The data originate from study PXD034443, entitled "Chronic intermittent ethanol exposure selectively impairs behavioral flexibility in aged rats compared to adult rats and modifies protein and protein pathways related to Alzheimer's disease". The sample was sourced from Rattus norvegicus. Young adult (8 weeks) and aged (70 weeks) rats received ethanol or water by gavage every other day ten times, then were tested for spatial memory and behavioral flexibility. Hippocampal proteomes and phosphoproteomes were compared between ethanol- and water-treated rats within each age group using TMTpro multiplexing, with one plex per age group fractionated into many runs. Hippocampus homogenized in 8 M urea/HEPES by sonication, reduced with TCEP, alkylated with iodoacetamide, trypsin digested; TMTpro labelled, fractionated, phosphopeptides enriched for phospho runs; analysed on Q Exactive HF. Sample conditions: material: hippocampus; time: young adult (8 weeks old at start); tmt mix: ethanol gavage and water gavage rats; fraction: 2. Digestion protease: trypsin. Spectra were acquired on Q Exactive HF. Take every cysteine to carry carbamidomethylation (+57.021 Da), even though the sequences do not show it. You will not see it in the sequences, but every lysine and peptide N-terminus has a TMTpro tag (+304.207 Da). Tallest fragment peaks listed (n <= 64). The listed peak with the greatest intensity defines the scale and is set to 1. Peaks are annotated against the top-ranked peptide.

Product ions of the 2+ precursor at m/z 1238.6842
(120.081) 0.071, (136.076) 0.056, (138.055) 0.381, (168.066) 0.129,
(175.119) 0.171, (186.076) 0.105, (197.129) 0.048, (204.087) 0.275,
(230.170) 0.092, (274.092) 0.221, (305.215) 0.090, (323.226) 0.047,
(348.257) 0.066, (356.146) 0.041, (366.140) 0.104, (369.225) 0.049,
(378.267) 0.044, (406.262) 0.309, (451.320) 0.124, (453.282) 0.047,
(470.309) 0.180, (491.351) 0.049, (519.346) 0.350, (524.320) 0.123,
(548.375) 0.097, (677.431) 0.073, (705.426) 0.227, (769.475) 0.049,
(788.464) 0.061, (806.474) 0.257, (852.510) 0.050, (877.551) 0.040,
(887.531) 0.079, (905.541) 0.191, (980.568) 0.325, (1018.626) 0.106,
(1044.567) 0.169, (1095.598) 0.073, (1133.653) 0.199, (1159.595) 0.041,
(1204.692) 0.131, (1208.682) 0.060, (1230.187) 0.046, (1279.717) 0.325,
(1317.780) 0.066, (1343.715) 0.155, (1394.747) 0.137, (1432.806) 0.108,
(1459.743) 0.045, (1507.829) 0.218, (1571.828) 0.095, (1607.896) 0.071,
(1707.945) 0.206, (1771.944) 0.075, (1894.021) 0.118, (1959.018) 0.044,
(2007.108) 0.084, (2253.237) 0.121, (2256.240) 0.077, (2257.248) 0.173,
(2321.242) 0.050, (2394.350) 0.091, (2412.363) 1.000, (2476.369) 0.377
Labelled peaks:
prec	2476.369
b2	519.346
y8-64	980.568
y11-64	1279.717
b1	406.262
b4	806.474
b3	705.426
y13-64	1507.829
y15-64	1707.945
b7	1133.653
b5	905.541
y4	470.309
y1	175.119
y8	1044.567
y11	1343.715
y12-64	1394.747
b8	1204.692
y16-64	1894.021
b10	1432.806
b6	1018.626
y13	1571.828
cleaved tag	305.215
y17-64	2007.108
b5-18	887.531
y15	1771.944
y9-64	1095.598
a3	677.431
b9	1317.780
b4-18	788.464
y10-64	1208.682
y7-64	852.510
y6	769.475
a2	491.351
y4-17	453.282
a1	378.267
y9	1159.595
a5	877.551
Proposed peptide: TLWTVLDAIDQM[Oxidation]WLPVVR, probability 0.99
Modifications: oxidation on M12
Molecular formula: C109[13C]7H183N25[15N]2O30S
Calculated mass: 2475.3520 Da
Precursor error: +0.7 ppm
Explained intensity: 59%
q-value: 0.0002
Measured neutral mass: 2475.354 Da
Residues whose order the peaks leave open: Q11-M12, W13-L14, P15-V17